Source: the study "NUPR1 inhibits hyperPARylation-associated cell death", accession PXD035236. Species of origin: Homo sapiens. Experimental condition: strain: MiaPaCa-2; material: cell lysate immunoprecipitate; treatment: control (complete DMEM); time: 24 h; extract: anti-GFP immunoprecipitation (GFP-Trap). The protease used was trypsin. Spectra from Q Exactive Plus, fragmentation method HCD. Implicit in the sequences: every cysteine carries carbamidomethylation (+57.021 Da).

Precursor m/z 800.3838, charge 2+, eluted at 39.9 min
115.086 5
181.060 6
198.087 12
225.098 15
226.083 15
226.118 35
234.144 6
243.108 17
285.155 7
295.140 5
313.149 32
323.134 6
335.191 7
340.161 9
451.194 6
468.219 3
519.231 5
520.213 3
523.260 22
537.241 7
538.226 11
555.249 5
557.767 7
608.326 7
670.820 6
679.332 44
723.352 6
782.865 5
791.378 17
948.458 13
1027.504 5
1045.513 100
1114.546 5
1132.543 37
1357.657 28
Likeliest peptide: QNPQSPPQDSSVTSK
Confidence in the match: almost certain
PTMs: none
Chemical formula: C65H106N20O27
Mass error: -0.4 ppm
Explained intensity: 92%
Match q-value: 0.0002
From protein: Protein deacetylase HDAC6 (HDAC6, Q9UBN7)
Position in protein: 18-32
Neutral mass: 1598.753 Da
Order not fixed by the main ion series: Q1-N2, P7-Q8, S10-V12, S14-K15
What each peak is:
b2-H2O 225.098
b2-NH3 226.083
internal PQ 226.118
y2 234.144
b2 243.108
internal PQS-H2O 295.140
internal PQS 313.149
b3-NH3 323.134
y3 335.191
b3 340.161
b4-NH3 451.194
b4 468.219
y10^2 523.260
b5-H2O 537.241
b5-NH3 538.226
b5 555.249
y11-H2O^2 557.767
y6 608.326
y13-NH3^2 670.820
y13^2 679.332
y7 723.352
p-H2O^2 791.378
y9 948.458
y10-H2O 1027.504
y10 1045.513
y11-H2O 1114.546
y11 1132.543
y13 1357.657